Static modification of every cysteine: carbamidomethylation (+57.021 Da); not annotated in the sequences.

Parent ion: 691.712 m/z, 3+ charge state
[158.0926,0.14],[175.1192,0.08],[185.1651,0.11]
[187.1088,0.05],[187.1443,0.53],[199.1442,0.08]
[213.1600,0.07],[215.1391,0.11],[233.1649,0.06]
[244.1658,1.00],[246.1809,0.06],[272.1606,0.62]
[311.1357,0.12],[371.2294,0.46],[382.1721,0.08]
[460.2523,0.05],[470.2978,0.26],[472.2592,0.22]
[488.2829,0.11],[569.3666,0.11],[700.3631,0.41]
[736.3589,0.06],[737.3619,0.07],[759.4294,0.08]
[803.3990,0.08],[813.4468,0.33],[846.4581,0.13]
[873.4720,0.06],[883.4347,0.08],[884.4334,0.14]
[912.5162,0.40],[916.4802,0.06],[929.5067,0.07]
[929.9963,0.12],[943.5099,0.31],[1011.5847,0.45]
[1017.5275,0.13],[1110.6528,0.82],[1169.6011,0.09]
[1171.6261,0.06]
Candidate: TIDALM(ox)KLDLPSGVDIEVK (90%)
Formula: C91H157N21O31S
Monoisotopic mass: 2072.1075 Da
Intensity explained: 24%
Backbone bonds with an ion: 7 of 18
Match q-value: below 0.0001
Measured neutral mass: 2072.114 Da
Order taken from the database: T1-I2, D3-L8, G13-E17, V18-K19
Peak labels:
a2 187.1443
b2 215.1391
y2 246.1809
y4-H2O 470.2978
y9++ 472.2592
y7 759.4294
y8 846.4581
y17++ 929.9963
y9 943.5099
b9 1017.5275
y11 1171.6261

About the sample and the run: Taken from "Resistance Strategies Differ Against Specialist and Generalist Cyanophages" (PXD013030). Conditions of this sample: organism: Synechococcus; treatment: cyanophage infection. The peptides result from digestion with trypsin. Acquired on Q Exactive with HCD.